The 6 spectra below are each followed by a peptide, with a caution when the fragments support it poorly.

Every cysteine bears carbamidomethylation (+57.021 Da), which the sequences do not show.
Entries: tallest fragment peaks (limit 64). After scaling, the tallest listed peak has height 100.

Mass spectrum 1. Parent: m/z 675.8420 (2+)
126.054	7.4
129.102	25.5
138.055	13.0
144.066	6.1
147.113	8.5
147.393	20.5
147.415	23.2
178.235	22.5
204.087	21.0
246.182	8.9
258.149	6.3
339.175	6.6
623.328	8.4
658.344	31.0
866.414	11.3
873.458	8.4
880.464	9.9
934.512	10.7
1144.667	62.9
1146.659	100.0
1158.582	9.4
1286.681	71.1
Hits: {"KEQVDQVMM(ox)VK": "toss-up", "KEQVDQVM(ox)MVK": "toss-up"}
Localization is not certain.
Fragment ions under the best match:
126.054	7.4 ?
129.102	25.5 y1-H2O
138.055	13.0 ?
144.066	6.1 ?
147.113	8.5 y1
147.393	20.5 ?
147.415	23.2 ?
178.235	22.5 ?
204.087	21.0 ?
246.182	8.9 y2
258.149	6.3 b2
339.175	6.6 ?
623.328	8.4 y5
658.344	31.0 ?
866.414	11.3 y7
873.458	8.4 ?
880.464	9.9 ?
934.512	10.7 ?
1144.667	62.9 ?
1146.659	100.0 ?
1158.582	9.4 y10-CH4SO
1286.681	71.1 ?

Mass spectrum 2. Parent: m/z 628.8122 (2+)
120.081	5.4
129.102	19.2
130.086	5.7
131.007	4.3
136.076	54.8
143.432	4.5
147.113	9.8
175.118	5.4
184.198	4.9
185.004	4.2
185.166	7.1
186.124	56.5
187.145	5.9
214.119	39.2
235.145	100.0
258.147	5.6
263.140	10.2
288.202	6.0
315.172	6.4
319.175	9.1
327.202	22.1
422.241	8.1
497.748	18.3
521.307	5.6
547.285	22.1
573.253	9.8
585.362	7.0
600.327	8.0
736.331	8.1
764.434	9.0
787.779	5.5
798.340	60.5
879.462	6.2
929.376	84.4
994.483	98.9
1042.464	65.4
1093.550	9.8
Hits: {"YVDDKDVFQK": "near certain"}
Fragment ions:
120.081	5.4 imm. F
129.102	19.2 y1-H2O
130.086	5.7 y1-NH3
131.007	4.3 ?
136.076	54.8 imm. Y
143.432	4.5 ?
147.113	9.8 y1
175.118	5.4 ?
184.198	4.9 ?
185.004	4.2 ?
185.166	7.1 ?
186.124	56.5 ?
187.145	5.9 ?
214.119	39.2 ?
235.145	100.0 a2
258.147	5.6 y2-NH3
263.140	10.2 b2
288.202	6.0 ?
315.172	6.4 ?
319.175	9.1 ?
327.202	22.1 ?
422.241	8.1 y3
497.748	18.3 y8^2
521.307	5.6 y4
547.285	22.1 y9^2
573.253	9.8 ?
585.362	7.0 ?
600.327	8.0 ?
736.331	8.1 ?
764.434	9.0 y6
787.779	5.5 ?
798.340	60.5 ?
879.462	6.2 y7
929.376	84.4 ?
994.483	98.9 y8
1042.464	65.4 ?
1093.550	9.8 y9

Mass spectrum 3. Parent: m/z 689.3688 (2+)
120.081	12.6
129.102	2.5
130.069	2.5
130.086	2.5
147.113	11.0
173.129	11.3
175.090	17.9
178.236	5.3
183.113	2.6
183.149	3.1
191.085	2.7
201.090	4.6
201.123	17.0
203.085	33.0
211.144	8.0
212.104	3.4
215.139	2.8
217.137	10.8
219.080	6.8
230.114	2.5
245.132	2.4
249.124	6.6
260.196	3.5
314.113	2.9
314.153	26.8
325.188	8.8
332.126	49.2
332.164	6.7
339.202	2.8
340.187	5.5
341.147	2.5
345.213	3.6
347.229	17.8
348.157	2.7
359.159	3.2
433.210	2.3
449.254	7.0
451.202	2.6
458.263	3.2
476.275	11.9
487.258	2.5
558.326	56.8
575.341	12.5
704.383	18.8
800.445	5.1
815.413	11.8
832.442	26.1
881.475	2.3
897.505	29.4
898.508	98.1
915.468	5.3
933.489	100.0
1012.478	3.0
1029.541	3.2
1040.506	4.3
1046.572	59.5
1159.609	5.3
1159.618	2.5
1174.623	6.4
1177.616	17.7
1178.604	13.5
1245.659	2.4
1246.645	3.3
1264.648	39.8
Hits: {"ISMLTQEVESLK": "near certain"}
Fragment ions:
120.081	12.6 ?
129.102	2.5 y1-H2O
130.069	2.5 ?
130.086	2.5 y1-NH3
147.113	11.0 y1
173.129	11.3 a2
175.090	17.9 ?
178.236	5.3 ?
183.113	2.6 b2-H2O
183.149	3.1 ?
191.085	2.7 internal-SM-CO
201.090	4.6 ?
201.123	17.0 b2
203.085	33.0 ?
211.144	8.0 ?
212.104	3.4 internal-TQ-H2O
215.139	2.8 internal-LT
217.137	10.8 internal-ML-CO
219.080	6.8 internal-SM
230.114	2.5 internal-TQ
245.132	2.4 internal-ML
249.124	6.6 ?
260.196	3.5 y2
314.113	2.9 ?
314.153	26.8 b3-H2O
325.188	8.8 ?
332.126	49.2 ?
332.164	6.7 b3
339.202	2.8 ?
340.187	5.5 ?
341.147	2.5 internal-TQE-H2O
345.213	3.6 ?
347.229	17.8 y3
348.157	2.7 ?
359.159	3.2 internal-TQE
433.210	2.3 internal-SMLT
449.254	7.0 ?
451.202	2.6 ?
458.263	3.2 y4-H2O
476.275	11.9 y4
487.258	2.5 ?
558.326	56.8 ?
575.341	12.5 y5
704.383	18.8 y6
800.445	5.1 ?
815.413	11.8 y7-NH3
832.442	26.1 y7
881.475	2.3 ?
897.505	29.4 ?
898.508	98.1 ?
915.468	5.3 ?
933.489	100.0 y8
1012.478	3.0 ?
1029.541	3.2 y9-NH3
1040.506	4.3 ?
1046.572	59.5 y9
1159.609	5.3 y10-H2O
1159.618	2.5 ?
1174.623	6.4 ?
1177.616	17.7 y10
1178.604	13.5 ?
1245.659	2.4 ?
1246.645	3.3 y11-H2O
1264.648	39.8 y11

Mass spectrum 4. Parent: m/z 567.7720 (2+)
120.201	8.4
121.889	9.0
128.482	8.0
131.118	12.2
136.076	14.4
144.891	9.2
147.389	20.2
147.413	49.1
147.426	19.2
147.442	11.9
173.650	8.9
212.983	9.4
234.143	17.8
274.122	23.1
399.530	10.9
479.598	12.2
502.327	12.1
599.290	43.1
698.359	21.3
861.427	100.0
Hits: {"LCYVTGEHR": "very likely"}
Fragment ions:
120.201	8.4 ?
121.889	9.0 ?
128.482	8.0 ?
131.118	12.2 ?
136.076	14.4 imm. Y
144.891	9.2 ?
147.389	20.2 ?
147.413	49.1 ?
147.426	19.2 ?
147.442	11.9 ?
173.650	8.9 ?
212.983	9.4 ?
234.143	17.8 ?
274.122	23.1 b2
399.530	10.9 ?
479.598	12.2 ?
502.327	12.1 ?
599.290	43.1 y5
698.359	21.3 y6
861.427	100.0 y7

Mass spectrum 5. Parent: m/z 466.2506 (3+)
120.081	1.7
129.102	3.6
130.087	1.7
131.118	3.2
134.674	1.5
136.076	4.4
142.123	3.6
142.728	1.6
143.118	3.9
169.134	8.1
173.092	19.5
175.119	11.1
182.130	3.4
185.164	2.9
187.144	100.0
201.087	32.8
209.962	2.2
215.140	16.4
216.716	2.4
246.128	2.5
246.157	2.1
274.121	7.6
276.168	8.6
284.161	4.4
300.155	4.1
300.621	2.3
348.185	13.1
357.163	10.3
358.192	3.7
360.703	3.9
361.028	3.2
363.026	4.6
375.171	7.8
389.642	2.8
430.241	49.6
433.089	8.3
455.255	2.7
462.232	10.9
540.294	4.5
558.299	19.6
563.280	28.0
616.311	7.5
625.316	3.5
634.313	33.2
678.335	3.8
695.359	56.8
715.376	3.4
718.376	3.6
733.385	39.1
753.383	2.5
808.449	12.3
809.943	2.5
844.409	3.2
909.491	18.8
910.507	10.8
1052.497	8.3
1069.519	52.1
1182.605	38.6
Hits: {"TIICTIHQPSAR": "near certain"}
Fragment ions:
120.081	1.7 ?
129.102	3.6 ?
130.087	1.7 ?
131.118	3.2 ?
134.674	1.5 ?
136.076	4.4 ?
142.123	3.6 ?
142.728	1.6 ?
143.118	3.9 ?
169.134	8.1 ?
173.092	19.5 ?
175.119	11.1 y1
182.130	3.4 ?
185.164	2.9 ?
187.144	100.0 a2
201.087	32.8 ?
209.962	2.2 ?
215.140	16.4 b2
216.716	2.4 ?
246.128	2.5 internal-IC-CO
246.157	2.1 y2
274.121	7.6 internal-IC
276.168	8.6 ?
284.161	4.4 ?
300.155	4.1 ?
300.621	2.3 ?
348.185	13.1 y6^2
357.163	10.3 internal-ICT-H2O
358.192	3.7 ?
360.703	3.9 ?
361.028	3.2 ?
363.026	4.6 ?
375.171	7.8 internal-ICT
389.642	2.8 ?
430.241	49.6 y4
433.089	8.3 ?
455.255	2.7 y8^2
462.232	10.9 ?
540.294	4.5 y5-H2O
558.299	19.6 y5
563.280	28.0 ?
616.311	7.5 ?
625.316	3.5 ?
634.313	33.2 ?
678.335	3.8 y6-NH3
695.359	56.8 y6
715.376	3.4 ?
718.376	3.6 ?
733.385	39.1 ?
753.383	2.5 ?
808.449	12.3 y7
809.943	2.5 ?
844.409	3.2 ?
909.491	18.8 y8
910.507	10.8 ?
1052.497	8.3 y9-NH3
1069.519	52.1 y9
1182.605	38.6 y10

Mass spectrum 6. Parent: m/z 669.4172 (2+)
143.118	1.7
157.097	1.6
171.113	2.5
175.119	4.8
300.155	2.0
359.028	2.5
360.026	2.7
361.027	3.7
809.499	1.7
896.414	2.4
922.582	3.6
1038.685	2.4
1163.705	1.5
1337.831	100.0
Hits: {"AVEVLTARPILR": "very likely"}
Fragment ions:
143.118	1.7 a2
157.097	1.6 ?
171.113	2.5 b2
175.119	4.8 y1
300.155	2.0 b3
359.028	2.5 ?
360.026	2.7 ?
361.027	3.7 ?
809.499	1.7 y7-NH3
896.414	2.4 ?
922.582	3.6 y8-NH3
1038.685	2.4 y9
1163.705	1.5 b11
1337.831	100.0 precursor

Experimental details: The study's record names Spodoptera frugiperda and Trichoplusia ni. Peptides were generated by digestion with trypsin. Where isotope peaks gave a fragment's charge, it was converted to its singly charged m/z.